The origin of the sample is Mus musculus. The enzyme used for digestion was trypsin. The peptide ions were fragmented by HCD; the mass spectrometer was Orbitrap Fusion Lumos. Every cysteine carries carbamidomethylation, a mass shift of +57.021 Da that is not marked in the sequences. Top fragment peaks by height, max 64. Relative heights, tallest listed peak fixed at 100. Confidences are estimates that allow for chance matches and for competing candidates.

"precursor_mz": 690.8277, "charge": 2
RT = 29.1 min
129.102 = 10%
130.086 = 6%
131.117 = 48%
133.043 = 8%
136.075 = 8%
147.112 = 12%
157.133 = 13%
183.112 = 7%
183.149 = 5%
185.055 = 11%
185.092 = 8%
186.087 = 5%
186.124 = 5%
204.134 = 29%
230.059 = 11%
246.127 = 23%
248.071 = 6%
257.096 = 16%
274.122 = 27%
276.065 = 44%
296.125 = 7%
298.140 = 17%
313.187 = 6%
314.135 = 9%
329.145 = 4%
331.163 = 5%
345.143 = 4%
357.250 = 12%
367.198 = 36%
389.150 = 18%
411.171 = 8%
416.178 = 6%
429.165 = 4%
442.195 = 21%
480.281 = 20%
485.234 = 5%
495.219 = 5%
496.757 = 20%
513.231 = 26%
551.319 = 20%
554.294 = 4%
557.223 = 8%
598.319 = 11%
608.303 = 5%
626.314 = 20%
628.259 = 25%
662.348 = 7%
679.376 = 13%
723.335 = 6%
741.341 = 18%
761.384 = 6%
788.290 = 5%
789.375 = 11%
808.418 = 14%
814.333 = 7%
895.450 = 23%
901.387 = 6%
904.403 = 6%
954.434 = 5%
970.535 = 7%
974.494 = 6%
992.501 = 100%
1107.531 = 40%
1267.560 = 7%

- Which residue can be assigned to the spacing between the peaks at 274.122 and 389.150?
  Observed difference: 115.028. Matching residue: aspartate (D). Residue mass: 115.027.

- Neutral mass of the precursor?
  1379.641 Da = 2 × (m/z − 1.00728).

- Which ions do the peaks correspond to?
  129.102: y1-H2O+ | 130.086: y1-NH3+ | 133.043: C(cam) immonium | 136.075: Y immonium | 147.112: y1+ | 185.092: internal PS | 186.124: y2-H2O+ | 204.134: y2+ | 246.127: a2+ | 248.071: internal CD-CO | 274.122: b2+ | 276.065: internal CD | 296.125: internal PSE-H2O | 313.187: internal QAL | 314.135: internal PSE | 329.145: internal EQA | 367.198: y3+ | 389.150: b3+ | 416.178: internal SEQA | 442.195: internal PSEQ | 480.281: y4+ | 496.757: y9++ | 513.231: internal PSEQA | 551.319: y5+ | 626.314: internal PSEQAL | 662.348: y6-NH3+ | 679.376: y6+ | 808.418: y7+ | 895.450: y8+ | 974.494: y9-H2O+ | 992.501: y9+ | 1107.531: y10+ | 1267.560: y11+

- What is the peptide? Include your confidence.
  LCDPSEQALYGK (0.99)

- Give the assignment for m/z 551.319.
  m/z 551.319 is y5+: the last 5 residues (ALYGK), charge 1+.

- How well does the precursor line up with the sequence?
  Theoretical m/z 690.8268; mass error +1.3 ppm.

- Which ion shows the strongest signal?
  The peak at m/z 992.501 comes from y9+, that is, the last 9 residues (PSEQALYGK), charge 1+.

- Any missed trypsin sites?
  Zero missed sites.